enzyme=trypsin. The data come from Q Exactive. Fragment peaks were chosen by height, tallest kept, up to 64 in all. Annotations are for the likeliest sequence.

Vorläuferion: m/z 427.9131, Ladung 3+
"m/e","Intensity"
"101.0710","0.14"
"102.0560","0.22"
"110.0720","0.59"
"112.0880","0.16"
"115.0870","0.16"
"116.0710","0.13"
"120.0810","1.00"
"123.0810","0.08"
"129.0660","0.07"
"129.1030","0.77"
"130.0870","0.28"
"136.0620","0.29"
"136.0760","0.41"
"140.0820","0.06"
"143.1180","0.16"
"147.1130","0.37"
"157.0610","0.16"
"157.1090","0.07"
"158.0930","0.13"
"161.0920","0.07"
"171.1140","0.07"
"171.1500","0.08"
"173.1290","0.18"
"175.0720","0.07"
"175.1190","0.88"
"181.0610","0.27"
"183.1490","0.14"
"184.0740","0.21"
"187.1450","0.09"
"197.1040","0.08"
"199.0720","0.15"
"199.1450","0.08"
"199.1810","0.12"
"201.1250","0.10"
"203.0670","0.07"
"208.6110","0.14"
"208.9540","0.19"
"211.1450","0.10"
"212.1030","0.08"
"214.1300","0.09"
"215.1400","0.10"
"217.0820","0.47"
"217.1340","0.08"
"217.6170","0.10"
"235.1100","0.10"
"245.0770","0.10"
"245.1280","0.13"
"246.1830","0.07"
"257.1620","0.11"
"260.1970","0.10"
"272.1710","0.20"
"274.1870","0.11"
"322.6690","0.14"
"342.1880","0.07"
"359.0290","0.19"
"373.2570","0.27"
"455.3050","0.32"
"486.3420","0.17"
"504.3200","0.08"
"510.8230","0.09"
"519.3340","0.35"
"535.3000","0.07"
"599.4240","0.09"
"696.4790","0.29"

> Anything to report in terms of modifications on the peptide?
Negative.

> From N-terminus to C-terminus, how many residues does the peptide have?
A total of 11 residues.

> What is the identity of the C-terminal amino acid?
Arginine, symbol R.

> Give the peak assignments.
- 175.1190: y1 +R
- 274.1870: y2 +V
- 373.2570: y3 +V
- 486.3420: y4 +I
- 599.4240: y5 +L
- 696.4790: y6 +P
- 455.3050: y8^2 +GR
- 519.3340: y9^2 +Q
- 245.0770: b2 +DE
- 157.1090: y1-H2O
- 158.0930: y1-NH3
- 257.1620: y2-NH3
- 510.8230: y9-NH3^2
- 217.0820: a2
- 342.1880: QGR internal
- 101.0710: immonium Q
- 102.0560: immonium E
- 112.0880: immonium R-NH3

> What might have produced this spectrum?
DEQGRPLIVVR
ID confidence: very high

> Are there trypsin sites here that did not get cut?
None present.

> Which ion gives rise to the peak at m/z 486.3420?
The identity of the m/z 486.3420 peak is y4: the last 4 residues (IVVR), charge 1+.

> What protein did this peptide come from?
T-complex protein 1 subunit epsilon (NCU03980, Q7RXK1), residues 15 to 25.